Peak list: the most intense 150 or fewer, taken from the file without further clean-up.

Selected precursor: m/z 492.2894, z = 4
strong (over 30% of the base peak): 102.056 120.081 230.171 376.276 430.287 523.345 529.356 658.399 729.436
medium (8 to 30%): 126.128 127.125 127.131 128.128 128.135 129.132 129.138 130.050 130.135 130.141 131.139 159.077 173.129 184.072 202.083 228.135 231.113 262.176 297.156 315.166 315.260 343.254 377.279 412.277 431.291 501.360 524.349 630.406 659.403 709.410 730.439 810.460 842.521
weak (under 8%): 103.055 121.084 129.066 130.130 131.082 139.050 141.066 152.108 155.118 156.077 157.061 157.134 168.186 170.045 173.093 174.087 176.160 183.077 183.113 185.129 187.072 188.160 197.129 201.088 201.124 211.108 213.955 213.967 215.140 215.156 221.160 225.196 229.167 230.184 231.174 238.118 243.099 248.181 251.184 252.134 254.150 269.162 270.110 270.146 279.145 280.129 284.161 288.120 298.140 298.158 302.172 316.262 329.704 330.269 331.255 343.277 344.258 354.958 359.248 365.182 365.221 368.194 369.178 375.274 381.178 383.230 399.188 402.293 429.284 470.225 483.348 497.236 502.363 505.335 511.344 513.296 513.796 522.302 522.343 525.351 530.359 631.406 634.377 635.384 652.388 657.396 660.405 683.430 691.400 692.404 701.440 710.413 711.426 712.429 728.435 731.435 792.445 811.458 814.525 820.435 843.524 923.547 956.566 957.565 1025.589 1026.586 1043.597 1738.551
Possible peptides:
  (+229.16)-LSVEALNSLTGEFK(+229.16), firm
Mods: a TMT 6/10/11-plex tag on the N-terminus and a TMT 6/10/11-plex tag on K14 | Chemical formula: C83[13C]8H150N18[15N]2O27 | Matched intensity: 91% | Bond coverage: 13 of 13 | Protein match: Creatine kinase M-type (Ckm, P07310) | Residues: 157-170 | Protein's organism: Mus musculus | Order taken from the database: none
Ion assignments: 102.056 immonium E; 120.081 immonium F; 121.084 immonium F isotope; 126.128 tag reporter; 127.125 tag reporter; 127.131 tag reporter; 128.128 tag reporter; 128.135 tag reporter; 129.132 tag reporter; 129.138 tag reporter; 130.130 tag reporter; 130.135 tag reporter; 130.141 tag reporter; 131.082 internal TG-CO; 131.139 tag reporter; 141.066 internal TG-H2O; 157.134 internal AL-CO; 159.077 internal TG; 173.093 internal EA-CO; 173.129 internal SL-CO; 174.087 internal NS-CO; 183.077 internal EA-H2O; 183.113 internal SL-H2O; 184.072 internal NS-H2O; 185.129 internal AL; 187.072 internal GE; 197.129 internal LT-H2O; 201.088 internal EA; 201.124 internal SL; 202.083 internal NS; 215.140 internal LT; 228.135 internal LN; 230.171 whole tag; 231.174 whole tag isotope; 262.176 y2++; 270.110 internal TGE-H2O; 284.161 internal SLT-H2O; 288.120 internal TGE; 297.156 internal LNS-H2O; 298.158 internal LNS-H2O isotope; 302.172 internal SLT; 315.166 internal LNS; 315.260 a1; 316.262 a1 isotope; 343.254 b1; 344.258 b1 isotope; 359.248 y1-NH3; 376.276 y1; 377.279 y1 isotope; 402.293 a2; 412.277 b2-H2O; 430.287 b2; 431.291 b2 isotope; 501.360 a3; 502.363 a3 isotope; 505.335 y2-H2O; 511.344 b3-H2O; 523.345 y2; 524.349 y2 isotope; 525.351 y2 2nd isotope; 529.356 b3; 530.359 b3 isotope; 630.406 a4; 631.406 a4 isotope; 634.377 y3-H2O; 635.384 y3-H2O isotope; 652.388 y3; 658.399 b4; 659.403 b4 isotope; 660.405 b4 2nd isotope; 691.400 y4-H2O; 692.404 y4-H2O isotope; 701.440 a5; 709.410 y4; 710.413 y4 isotope; 711.426 b5-H2O; 712.429 b5-H2O isotope; 729.436 b5; 730.439 b5 isotope; 731.435 b5 2nd isotope; 792.445 y5-H2O; 810.460 y5; 811.458 y5 isotope; 814.525 a6; 842.521 b6; 843.524 b6 isotope; 923.547 y6; 956.566 b7; 957.565 b7 isotope; 1025.589 b8-H2O; 1026.586 b8-H2O isotope; 1043.597 b8

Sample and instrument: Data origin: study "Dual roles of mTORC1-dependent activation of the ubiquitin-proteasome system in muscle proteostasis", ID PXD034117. The sample was sourced from Mus musculus. Protease: trypsin. MS used: Q Exactive HF.